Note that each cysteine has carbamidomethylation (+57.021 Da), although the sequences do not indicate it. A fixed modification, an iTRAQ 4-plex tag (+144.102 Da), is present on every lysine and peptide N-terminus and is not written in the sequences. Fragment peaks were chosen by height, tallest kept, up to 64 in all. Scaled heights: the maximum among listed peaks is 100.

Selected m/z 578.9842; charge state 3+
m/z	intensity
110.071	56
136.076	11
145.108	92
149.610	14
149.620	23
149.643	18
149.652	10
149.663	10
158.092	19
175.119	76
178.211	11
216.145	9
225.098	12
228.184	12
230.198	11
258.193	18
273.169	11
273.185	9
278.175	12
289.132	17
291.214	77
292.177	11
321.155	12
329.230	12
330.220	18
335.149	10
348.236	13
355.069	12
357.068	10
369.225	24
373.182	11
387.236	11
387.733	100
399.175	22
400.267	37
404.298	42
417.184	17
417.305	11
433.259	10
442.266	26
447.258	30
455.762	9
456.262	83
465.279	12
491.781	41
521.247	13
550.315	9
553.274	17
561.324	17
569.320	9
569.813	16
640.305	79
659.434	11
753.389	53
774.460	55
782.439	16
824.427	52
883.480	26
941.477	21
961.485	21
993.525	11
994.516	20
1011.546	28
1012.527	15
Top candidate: KIEDHAISYTNR [99%]
Formula: C70[13C]6H123N21[15N]2O23 | Calculated mass: 1733.9304 Da | Error: +0.2 ppm | Cleavages seen: 8 of 11 | Species: Mus musculus
Labelled peaks:
Imm-H 110.071
Imm-Y 136.076
tag ion 145.108
y1-NH3 158.092
y1 175.119
b3++ 330.220
y3-NH3 373.182
b4++ 387.733
b1 417.305
b5-H2O++ 447.258
b5++ 456.262
b6++ 491.781
y4 553.274
y5 640.305
b3 659.434
y6 753.389
b4 774.460
y7 824.427
y8 961.485

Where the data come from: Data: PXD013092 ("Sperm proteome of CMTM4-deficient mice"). Taxon: Mus musculus. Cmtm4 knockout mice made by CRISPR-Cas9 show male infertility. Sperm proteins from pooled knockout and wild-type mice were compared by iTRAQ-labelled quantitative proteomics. Conditions of this sample: material: sperm; itraq mix: Cmtm4 knockout and wild type. Proteolytic enzyme: trypsin. Data were collected on Q Exactive.